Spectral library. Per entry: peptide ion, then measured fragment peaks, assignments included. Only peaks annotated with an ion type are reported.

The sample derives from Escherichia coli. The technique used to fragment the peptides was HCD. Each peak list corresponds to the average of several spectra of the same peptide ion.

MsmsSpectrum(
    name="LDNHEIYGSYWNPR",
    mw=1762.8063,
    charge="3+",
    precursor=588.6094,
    productMz=[136.076, 158.092, 159.092, 175.119, 193.097, 201.123, 221.092, 223.108, 229.118, 251.102, 252.109, 255.145, 267.109, 272.172, 278.137, 301.129, 322.155, 350.151, 367.136, 369.188, 381.151, 386.215, 452.225, 480.220, 494.236, 496.178, 572.294, 581.268, 591.253, 592.236, 609.263, 694.351, 704.337, 705.323, 722.347, 735.358, 822.389, 861.399, 879.411, 885.409, 942.430, 1011.451, 1029.463, 1042.473],
    y=[100, 2, 28, 17, 6, 3, 5, 10, 3, 3, 4, 17, 4, 25, 5, 2, 3, 3, 3, 9, 6, 29, 6, 7, 3, 7, 72, 8, 2, 4, 37, 4, 2, 2, 23, 21, 12, 4, 26, 5, 5, 7, 4, 6],
    label=["immonium Y", "y1-NH3", "immonium W", "y1", "int. YG-CO", "a2", "int. YG", "int. SY-CO", "b2", "int. SY", "int. NH", "y2-NH3", "int. HE", "y2", "y4-NH3²⁺", "int. WN", "int. YW-CO", "int. YW", "int. DNH", "y3-NH3", "int. NHE", "y3", "a4", "b4", "int. NHEI", "int. DNHE", "y4", "a5", "b5-H2O", "b5-NH3", "b5", "a6", "b6-H2O", "b6-NH3", "b6", "y5", "y6", "y7-H2O", "y7", "b7", "b8", "b9-H2O", "b9", "y8"]
)
Confidence in the match: firm, 99%

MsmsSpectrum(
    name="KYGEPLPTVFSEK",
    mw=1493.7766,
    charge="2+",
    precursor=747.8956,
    productMz=[120.082, 129.103, 130.087, 136.077, 147.114, 258.147, 275.140, 276.157, 292.167, 350.137, 363.189, 450.236, 478.233, 510.259, 609.329, 688.369, 739.386, 807.430, 985.538, 1017.568, 1132.612, 1203.634, 1348.695, 1366.698],
    y=[10, 100, 9, 12, 21, 6, 5, 6, 11, 7, 14, 8, 19, 16, 6, 11, 10, 38, 8, 66, 5, 29, 6, 19],
    label=["immonium F", "y1-H2O", "y1-NH3", "immonium Y", "y1", "y2-H2O", "b2-NH3", "y2", "b2", "int. YGE", "y3", "a4", "b4", "y4", "y5", "b6", "parent-NH3²⁺", "y7", "b9", "y9", "b10", "y11", "b12", "y12"]
)
Confidence in the match: firm, 99%